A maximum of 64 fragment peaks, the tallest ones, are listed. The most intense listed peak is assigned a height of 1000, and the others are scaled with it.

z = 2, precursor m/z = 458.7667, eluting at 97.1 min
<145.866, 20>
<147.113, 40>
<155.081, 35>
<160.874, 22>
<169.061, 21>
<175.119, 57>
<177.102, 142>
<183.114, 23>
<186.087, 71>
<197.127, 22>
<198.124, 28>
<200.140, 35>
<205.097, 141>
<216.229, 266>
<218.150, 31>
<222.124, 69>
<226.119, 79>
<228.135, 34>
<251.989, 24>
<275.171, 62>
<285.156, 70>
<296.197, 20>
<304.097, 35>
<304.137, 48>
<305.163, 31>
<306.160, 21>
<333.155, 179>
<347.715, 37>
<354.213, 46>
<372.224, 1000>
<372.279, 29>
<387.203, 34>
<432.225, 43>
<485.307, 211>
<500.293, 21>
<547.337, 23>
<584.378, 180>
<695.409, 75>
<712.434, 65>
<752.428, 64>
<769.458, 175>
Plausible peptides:
  FGQVIPGAK, confident, 99%
Calculated mass: 915.5178 Da
Mass error: +1.1 ppm
Explained intensity: 77%
Bonds covered: 8 of 8
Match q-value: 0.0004
Observed mass: 915.519 Da
Specificity: one end was not made by the enzyme
Order taken from the database: none
Assigned peaks: 147.113 = y1, 155.081 = internal PG, 177.102 = a2, 186.087 = internal GQ, 200.140 = y2-H2O, 205.097 = b2, 218.150 = y2, 226.119 = internal PGA, 228.135 = internal QV, 275.171 = y3, 285.156 = internal GQV, 305.163 = a3, 333.155 = b3, 354.213 = y4-H2O, 372.224 = y4, 432.225 = b4, 485.307 = y5, 584.378 = y6, 695.409 = y7-NH3, 712.434 = y7, 752.428 = y8-NH3, 769.458 = y8

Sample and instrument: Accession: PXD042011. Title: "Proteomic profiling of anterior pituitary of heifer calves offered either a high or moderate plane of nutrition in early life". The sample is from Bos taurus. The study asks how an enhanced plane of nutrition in early life affects the anterior pituitary proteome of heifer calves. Calves were fed a high or moderate plane of nutrition from 3 to 21 weeks of age. Anterior pituitary tissue was then harvested for label-free proteomics. Recorded for this sample: material: anterior pituitary; time: 21 weeks of age. Protease: trypsin. Fragmentation was carried out by HCD, with Q Exactive HF as the instrument.